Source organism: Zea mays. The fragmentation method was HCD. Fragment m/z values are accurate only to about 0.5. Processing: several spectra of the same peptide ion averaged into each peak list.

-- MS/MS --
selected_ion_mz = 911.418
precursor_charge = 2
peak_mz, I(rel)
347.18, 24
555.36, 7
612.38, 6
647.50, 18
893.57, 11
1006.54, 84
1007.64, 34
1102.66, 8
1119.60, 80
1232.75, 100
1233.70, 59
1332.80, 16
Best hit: GC[+57.0215]DASVLLDSSAGNQAEK [strong]
Modifications: carbamidomethylation on C2
Molecular formula: C72H120N22O31S
Calculated mass: 1820.8211 Da
Matched intensity: 74%
Residues the ladder does not order: G1-V6, D9-Q15, A16-K18
Ion assignments: 347.18 = y3, 1006.54 = y10, 1007.64 = y10 M+1, 1102.66 = y11-NH3, 1119.60 = y11, 1232.75 = y12